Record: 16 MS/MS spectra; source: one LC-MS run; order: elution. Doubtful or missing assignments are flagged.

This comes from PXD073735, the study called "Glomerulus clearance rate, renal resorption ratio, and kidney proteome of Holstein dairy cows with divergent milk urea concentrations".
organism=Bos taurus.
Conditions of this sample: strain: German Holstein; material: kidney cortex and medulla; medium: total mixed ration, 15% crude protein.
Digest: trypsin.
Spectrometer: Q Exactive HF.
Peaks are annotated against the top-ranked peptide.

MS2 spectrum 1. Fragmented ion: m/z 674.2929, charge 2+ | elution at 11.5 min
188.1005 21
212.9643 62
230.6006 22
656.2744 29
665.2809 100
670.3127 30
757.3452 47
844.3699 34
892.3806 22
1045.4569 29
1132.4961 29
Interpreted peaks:
m/z 670.3127: y6
m/z 757.3452: y7
m/z 844.3699: y8
m/z 1045.4569: y11
m/z 1132.4961: y12
m/z 188.1005: a2
m/z 665.2809: precursor-18(2+)
Assignment: QSSGGSSSSFSSSR
Certainty: 0.90
Observed mass: 1346.571 Da

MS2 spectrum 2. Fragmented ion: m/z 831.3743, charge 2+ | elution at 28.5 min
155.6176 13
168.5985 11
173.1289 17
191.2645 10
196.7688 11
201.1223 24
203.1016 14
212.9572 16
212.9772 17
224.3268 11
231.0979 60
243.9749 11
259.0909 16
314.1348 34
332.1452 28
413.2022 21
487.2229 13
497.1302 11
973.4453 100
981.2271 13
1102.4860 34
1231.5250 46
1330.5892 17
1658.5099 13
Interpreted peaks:
m/z 973.4453: y9
m/z 487.2229: y9(2+)
m/z 1102.4860: y10
m/z 1231.5250: y11
m/z 1330.5892: y12
m/z 231.0979: b2
m/z 332.1452: b3
m/z 201.1223: y2-17
m/z 314.1348: b3-18
m/z 413.2022: b4-18
m/z 203.1016: a2
m/z 259.0909: internal EE
Assignment: TETVEEPAEEEEAAK
Certainty: 0.90
Observed mass: 1660.734 Da

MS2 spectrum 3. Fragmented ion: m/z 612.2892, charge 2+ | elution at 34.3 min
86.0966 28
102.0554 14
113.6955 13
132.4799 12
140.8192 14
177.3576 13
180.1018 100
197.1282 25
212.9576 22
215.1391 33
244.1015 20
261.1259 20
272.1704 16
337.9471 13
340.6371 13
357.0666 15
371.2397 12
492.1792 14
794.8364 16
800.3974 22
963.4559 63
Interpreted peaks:
m/z 272.1704: y2
m/z 371.2397: y3
m/z 800.3974: y7
m/z 963.4559: y8
m/z 261.1259: b2
m/z 197.1282: b2-64
m/z 86.0966: L/I immonium
m/z 102.0554: E immonium
Assignment: LM[Oxidation]YGQEDVPR
Certainty: 0.90
Observed mass: 1222.564 Da

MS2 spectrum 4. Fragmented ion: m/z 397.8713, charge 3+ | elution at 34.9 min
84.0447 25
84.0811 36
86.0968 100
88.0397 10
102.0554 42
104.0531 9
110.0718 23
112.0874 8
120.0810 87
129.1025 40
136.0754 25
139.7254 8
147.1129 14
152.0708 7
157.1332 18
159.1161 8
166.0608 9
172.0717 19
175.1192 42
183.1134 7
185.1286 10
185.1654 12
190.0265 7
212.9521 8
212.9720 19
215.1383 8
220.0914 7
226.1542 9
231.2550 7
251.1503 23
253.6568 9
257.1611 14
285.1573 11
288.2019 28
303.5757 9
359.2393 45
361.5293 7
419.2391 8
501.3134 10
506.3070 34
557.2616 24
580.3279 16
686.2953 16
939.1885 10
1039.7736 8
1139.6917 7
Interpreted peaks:
m/z 175.1192: y1
m/z 288.2019: y2
m/z 359.2393: y3
m/z 506.3070: y4
m/z 253.6568: y4(2+)
m/z 226.1542: b2
m/z 686.2953: b6
m/z 157.1332: internal AL-28
m/z 185.1286: internal AL
m/z 84.0447: E-18 immonium
m/z 84.0811: K-17 immonium
m/z 86.0968: L/I immonium
m/z 88.0397: D immonium
m/z 102.0554: E immonium
m/z 112.0874: R-17 immonium
m/z 120.0810: F immonium
Assignment: KPSDEEFALR
Certainty: 0.99
Observed mass: 1190.592 Da

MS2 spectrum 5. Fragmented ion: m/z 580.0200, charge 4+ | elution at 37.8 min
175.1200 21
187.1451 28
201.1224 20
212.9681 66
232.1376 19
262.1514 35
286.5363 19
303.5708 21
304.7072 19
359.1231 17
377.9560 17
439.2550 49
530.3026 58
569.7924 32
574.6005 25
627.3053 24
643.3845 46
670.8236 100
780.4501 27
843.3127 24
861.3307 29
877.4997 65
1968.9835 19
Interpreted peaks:
m/z 175.1200: y1
m/z 232.1376: y2
m/z 530.3026: y5
m/z 643.3845: y6
m/z 780.4501: y7
m/z 877.4997: y8
m/z 439.2550: y8(2+)
m/z 569.7924: y10(2+)
m/z 627.3053: y11(2+)
m/z 670.8236: y12(2+)
m/z 861.3307: b7-17
m/z 201.1224: internal TV
Assignment: QM[Oxidation]EKDETVSDC[Propionamide]SPHIANIGR
Certainty: 0.90
Observed mass: 2316.051 Da

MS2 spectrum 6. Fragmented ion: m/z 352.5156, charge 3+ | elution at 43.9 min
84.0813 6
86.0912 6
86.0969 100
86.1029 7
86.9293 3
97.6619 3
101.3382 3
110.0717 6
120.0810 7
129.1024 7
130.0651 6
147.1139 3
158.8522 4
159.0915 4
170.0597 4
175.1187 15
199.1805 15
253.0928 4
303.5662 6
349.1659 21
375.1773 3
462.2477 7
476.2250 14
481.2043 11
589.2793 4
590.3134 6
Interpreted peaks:
m/z 175.1187: y1
m/z 349.1659: y2
m/z 462.2477: y3
m/z 253.0928: b2
m/z 481.2043: b4
m/z 86.0969: L/I immonium
m/z 110.0717: H immonium
Assignment: HDLDLIC[Propionamide]R
Certainty: 0.98
Observed mass: 1054.525 Da

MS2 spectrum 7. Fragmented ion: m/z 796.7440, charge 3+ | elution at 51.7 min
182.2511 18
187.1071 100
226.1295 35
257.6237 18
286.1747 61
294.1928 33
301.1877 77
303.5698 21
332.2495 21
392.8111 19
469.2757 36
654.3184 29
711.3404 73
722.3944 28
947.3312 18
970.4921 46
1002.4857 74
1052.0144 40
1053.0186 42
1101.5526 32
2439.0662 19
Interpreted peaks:
m/z 301.1877: y3
m/z 469.2757: y5
m/z 1002.4857: y18(2+)
m/z 1052.0144: y19(2+)
m/z 1101.5526: y20(2+)
m/z 187.1071: b2
m/z 286.1747: b3
m/z 970.4921: y18-64(2+)
Assignment: SVVVANYEESIKM[Oxidation]PINEPAPGK
Certainty: 0.60
Runners-up: another sequence or form [0.40]
Observed mass: 2387.210 Da

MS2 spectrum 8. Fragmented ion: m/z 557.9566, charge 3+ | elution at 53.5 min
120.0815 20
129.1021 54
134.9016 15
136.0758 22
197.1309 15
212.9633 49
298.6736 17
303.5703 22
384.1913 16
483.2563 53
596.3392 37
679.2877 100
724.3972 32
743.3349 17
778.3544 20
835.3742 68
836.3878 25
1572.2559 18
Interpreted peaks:
m/z 679.2877: y6
m/z 778.3544: y7
m/z 835.3742: y8
m/z 384.1913: b4
m/z 483.2563: b5
m/z 596.3392: b6
m/z 724.3972: b7
m/z 129.1021: y1-18
Assignment: SPQAVLQLGVSNEDSK
Certainty: 0.90
Observed mass: 1670.848 Da

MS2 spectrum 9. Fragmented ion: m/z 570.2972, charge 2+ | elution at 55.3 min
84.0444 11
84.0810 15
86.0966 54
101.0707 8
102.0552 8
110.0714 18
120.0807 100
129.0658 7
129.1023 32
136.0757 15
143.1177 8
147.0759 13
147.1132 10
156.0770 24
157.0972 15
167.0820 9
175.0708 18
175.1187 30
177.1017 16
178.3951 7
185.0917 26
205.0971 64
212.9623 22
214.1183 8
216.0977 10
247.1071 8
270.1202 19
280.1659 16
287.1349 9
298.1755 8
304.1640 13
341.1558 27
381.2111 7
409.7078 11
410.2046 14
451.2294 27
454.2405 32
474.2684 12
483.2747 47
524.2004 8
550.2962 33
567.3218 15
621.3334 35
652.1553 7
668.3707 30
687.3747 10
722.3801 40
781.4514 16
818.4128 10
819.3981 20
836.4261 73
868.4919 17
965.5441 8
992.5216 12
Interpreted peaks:
m/z 175.1187: y1
m/z 451.2294: y3
m/z 550.2962: y4
m/z 621.3334: y5
m/z 722.3801: y6
m/z 992.5216: y9
m/z 205.0971: b2
m/z 304.1640: b3
m/z 836.4261: b8
m/z 287.1349: y2-17
m/z 409.7078: y7-18(2+)
m/z 410.2046: y7-17(2+)
m/z 818.4128: b8-18
m/z 819.3981: b8-17
m/z 177.1017: a2
m/z 129.1023: internal GV-28
m/z 157.0972: internal GV
m/z 214.1183: internal VN
m/z 216.0977: internal NT
m/z 84.0444: E-18 immonium
m/z 102.0552: E immonium
m/z 120.0807: F immonium
Assignment: FGVNTAVFER
Certainty: 0.99
Observed mass: 1138.580 Da

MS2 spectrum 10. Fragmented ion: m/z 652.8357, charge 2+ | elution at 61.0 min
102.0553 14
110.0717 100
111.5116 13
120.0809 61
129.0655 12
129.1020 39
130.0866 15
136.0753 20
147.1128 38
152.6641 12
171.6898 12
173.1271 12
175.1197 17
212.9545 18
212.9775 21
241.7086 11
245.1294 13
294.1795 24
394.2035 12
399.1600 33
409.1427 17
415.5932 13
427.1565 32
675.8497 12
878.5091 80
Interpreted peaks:
m/z 147.1128: y1
m/z 294.1795: y2
m/z 878.5091: y8
m/z 427.1565: b4
m/z 129.1020: y1-18
m/z 130.0866: y1-17
m/z 409.1427: b4-18
m/z 399.1600: a4
m/z 245.1294: internal PF
m/z 110.0717: H immonium
m/z 120.0809: F immonium
Assignment: DSSHPFVGLAFK
Certainty: 0.90
Observed mass: 1303.657 Da

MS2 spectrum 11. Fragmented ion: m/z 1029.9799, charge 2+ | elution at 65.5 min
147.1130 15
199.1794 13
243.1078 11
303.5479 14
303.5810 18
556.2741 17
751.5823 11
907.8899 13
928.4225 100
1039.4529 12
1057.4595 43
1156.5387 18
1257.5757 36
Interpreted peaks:
m/z 147.1130: y1
m/z 556.2741: y4
m/z 928.4225: y7
m/z 1057.4595: y8
m/z 1156.5387: y9
m/z 1257.5757: y10
m/z 1039.4529: y8-18
m/z 907.8899: y15-18(2+)
m/z 199.1794: a2
m/z 243.1078: internal QN
Assignment: LIQNM[Oxidation]DATVEPC[Propionamide]TDFFK
Certainty: 0.90
Observed mass: 2057.945 Da

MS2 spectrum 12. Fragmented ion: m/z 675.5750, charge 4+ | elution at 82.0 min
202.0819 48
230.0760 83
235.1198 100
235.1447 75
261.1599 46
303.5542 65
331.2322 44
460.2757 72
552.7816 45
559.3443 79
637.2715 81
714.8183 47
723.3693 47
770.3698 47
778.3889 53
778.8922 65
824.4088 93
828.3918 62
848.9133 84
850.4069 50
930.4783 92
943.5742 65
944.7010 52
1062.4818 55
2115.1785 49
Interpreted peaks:
m/z 331.2322: y3
m/z 460.2757: y4
m/z 559.3443: y5
m/z 930.4783: y8
m/z 230.0760: b2
m/z 778.3889: y13-18(2+)
m/z 778.8922: y13-17(2+)
m/z 202.0819: a2
m/z 637.2715: internal PHLC[Propionamide]D
Assignment: NDPHLC[Propionamide]DFIETHYLNEQVEAIK
Certainty: 0.60
Runners-up: another sequence or form [0.40]
Observed mass: 2698.271 Da

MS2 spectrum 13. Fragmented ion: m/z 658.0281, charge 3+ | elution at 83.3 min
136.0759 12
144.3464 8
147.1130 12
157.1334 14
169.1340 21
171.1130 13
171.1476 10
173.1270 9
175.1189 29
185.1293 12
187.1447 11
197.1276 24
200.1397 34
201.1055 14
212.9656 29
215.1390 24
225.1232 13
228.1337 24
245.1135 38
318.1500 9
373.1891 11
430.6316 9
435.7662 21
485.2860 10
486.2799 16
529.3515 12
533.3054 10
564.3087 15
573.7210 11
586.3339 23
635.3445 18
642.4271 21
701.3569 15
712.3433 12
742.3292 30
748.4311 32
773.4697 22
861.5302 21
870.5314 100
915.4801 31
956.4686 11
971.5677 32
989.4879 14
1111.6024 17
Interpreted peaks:
m/z 175.1189: y1
m/z 529.3515: y4
m/z 642.4271: y5
m/z 773.4697: y6
m/z 870.5314: y7
m/z 435.7662: y7(2+)
m/z 971.5677: y8
m/z 486.2799: y8(2+)
m/z 228.1337: b2
m/z 712.3433: b8-18
m/z 200.1397: a2
m/z 318.1500: internal LGM[Oxidation]
m/z 373.1891: internal MLQ
Assignment: NLGM[Oxidation]IAGGTGITPMLQLIR
Certainty: 0.90
Observed mass: 1971.062 Da

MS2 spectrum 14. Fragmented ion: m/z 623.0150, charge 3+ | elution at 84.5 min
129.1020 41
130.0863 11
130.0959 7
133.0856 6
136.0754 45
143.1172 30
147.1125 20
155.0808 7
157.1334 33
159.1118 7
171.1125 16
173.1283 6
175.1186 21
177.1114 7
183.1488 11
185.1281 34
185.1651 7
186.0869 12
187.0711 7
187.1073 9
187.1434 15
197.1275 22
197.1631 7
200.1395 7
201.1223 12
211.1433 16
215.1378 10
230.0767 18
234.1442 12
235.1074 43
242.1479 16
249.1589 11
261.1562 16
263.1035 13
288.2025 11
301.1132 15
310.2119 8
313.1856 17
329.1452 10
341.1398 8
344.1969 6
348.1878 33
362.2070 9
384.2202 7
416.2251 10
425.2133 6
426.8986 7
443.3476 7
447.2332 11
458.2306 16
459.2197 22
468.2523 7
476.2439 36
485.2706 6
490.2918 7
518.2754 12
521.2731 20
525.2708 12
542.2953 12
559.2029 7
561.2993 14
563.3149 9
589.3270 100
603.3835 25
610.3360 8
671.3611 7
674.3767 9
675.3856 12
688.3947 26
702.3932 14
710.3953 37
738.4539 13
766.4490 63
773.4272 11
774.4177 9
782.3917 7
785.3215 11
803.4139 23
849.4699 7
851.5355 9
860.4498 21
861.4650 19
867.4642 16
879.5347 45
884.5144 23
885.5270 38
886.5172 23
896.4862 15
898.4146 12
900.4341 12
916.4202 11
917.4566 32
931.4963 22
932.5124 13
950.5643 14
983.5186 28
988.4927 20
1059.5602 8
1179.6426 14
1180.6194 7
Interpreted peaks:
m/z 147.1125: y1
m/z 234.1442: y2
m/z 348.1878: y3
m/z 476.2439: y4
m/z 589.3270: y5
m/z 688.3947: y6
m/z 803.4139: y7
m/z 917.4566: y8
m/z 988.4927: y9
m/z 490.2918: b4
m/z 603.3835: b5
m/z 766.4490: b6
m/z 879.5347: b7
m/z 950.5643: b8
m/z 1179.6426: b10
m/z 129.1020: y1-18
m/z 130.0863: y1-17
m/z 458.2306: y4-18
m/z 459.2197: y4-17
m/z 671.3611: y6-17
m/z 900.4341: y8-17
m/z 542.2953: y10-18(2+)
m/z 861.4650: y15-17(2+)
m/z 738.4539: a6
m/z 851.5355: a7
m/z 301.1132: internal AND
m/z 329.1452: internal NDV
m/z 344.1969: internal LTF-18
m/z 362.2070: internal LTF
m/z 525.2708: internal TFLY
m/z 136.0754: Y immonium
Assignment: KLTFLYLANDVIQNSK
Certainty: 0.99
Observed mass: 1866.023 Da
Apparently also in the isolation window: KEGGLGPLNIPLLADVTR, charge 3, m/z 621.69; its peaks: y1 175.1186, b5 485.2706, y5 561.2993, y6 674.3767, y8 884.5144

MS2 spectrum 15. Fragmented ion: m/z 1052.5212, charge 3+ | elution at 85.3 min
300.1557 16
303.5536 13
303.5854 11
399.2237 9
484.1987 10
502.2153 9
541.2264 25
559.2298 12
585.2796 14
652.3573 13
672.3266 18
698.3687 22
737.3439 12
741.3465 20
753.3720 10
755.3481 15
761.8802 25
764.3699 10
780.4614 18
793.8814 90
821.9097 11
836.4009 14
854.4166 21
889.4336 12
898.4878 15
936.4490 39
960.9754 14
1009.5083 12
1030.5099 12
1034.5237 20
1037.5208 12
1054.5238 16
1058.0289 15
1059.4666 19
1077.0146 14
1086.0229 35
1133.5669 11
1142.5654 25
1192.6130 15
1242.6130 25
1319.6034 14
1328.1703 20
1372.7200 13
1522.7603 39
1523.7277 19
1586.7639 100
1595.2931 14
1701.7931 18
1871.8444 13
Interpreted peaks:
m/z 1319.6034: y11
m/z 1586.7639: y14
m/z 793.8814: y14(2+)
m/z 1701.7931: y15
m/z 936.4490: y17(2+)
m/z 1086.0229: y20(2+)
m/z 1142.5654: y21(2+)
m/z 1242.6130: y23(2+)
m/z 502.2153: b5
m/z 559.2298: b6
m/z 672.3266: b7
m/z 1522.7603: y14-64
m/z 761.8802: y14-64(2+)
m/z 1077.0146: y20-18(2+)
m/z 1133.5669: y21-18(2+)
m/z 484.1987: b5-18
m/z 541.2264: b6-18
m/z 755.3481: b8-18
m/z 854.4166: b9-18
m/z 300.1557: internal IGE
m/z 399.2237: internal VIGE
Assignment: SVEDAGITVIGELGLDPGLDHM[Oxidation]LAMETIDK
Certainty: 0.50
Runners-up: SVEDAGITVIGELGLDPGLDHMLAM[Oxidation]ETIDK [0.40]
These differ only in where the modification sits.
Observed mass: 3154.542 Da

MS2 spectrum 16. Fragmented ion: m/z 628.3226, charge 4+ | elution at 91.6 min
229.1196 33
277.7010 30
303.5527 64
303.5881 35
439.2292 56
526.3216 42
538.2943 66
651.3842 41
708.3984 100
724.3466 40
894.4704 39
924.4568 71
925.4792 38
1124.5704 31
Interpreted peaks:
m/z 439.2292: y3
m/z 538.2943: y4
m/z 651.3842: y5
m/z 708.3984: y6
m/z 894.4704: y7
m/z 229.1196: b2
m/z 526.3216: b5
Assignment: IDLIAIADFAAGAMENWGLVTYR
Certainty: 0.90
Observed mass: 2509.261 Da